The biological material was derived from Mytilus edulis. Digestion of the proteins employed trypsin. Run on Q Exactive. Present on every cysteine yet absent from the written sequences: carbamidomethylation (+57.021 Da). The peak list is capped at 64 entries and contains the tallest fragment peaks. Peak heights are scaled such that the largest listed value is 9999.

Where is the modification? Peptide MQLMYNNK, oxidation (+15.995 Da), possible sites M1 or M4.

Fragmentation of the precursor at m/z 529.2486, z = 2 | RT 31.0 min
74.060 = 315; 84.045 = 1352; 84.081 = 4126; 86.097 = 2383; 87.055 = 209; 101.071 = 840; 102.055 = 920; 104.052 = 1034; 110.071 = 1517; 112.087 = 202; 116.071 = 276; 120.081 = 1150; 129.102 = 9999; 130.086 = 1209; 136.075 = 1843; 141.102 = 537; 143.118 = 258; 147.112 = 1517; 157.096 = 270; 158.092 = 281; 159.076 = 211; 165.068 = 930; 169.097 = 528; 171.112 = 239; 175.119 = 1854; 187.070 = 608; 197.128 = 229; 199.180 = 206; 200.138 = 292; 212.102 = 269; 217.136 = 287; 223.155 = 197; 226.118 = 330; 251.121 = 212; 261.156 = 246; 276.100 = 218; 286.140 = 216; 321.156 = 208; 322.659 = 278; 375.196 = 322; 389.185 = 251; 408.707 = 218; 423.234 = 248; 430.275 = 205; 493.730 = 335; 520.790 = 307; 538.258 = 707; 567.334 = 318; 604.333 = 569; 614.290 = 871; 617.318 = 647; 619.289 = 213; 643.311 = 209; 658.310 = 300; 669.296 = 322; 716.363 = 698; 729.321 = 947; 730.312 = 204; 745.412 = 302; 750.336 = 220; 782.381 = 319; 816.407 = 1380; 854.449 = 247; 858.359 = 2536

b3 at 389.185, y5 at 669.296 and y6 at 782.381 will fit M1 but will not fit M4. The modification lies on M1, hence M(+15.99)QLMYNNK.

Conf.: 90%
Peaks accounted for:
- 84.05: Q-NH3 immonium
- 84.08: K-NH3 immonium
- 86.10: L/I immonium
- 87.06: N immonium
- 101.07: Q immonium
- 104.05: M immonium
- 129.10: y1-H2O
- 130.09: y1-NH3
- 136.08: Y immonium
- 147.11: y1
- 212.10: b2-CH4SO
- 261.16: y2
- 276.10: b2
- 375.20: y3
- 389.19: b3
- 538.26: y4
- 619.29: b5-CH4SO
- 669.30: y5
- 782.38: y6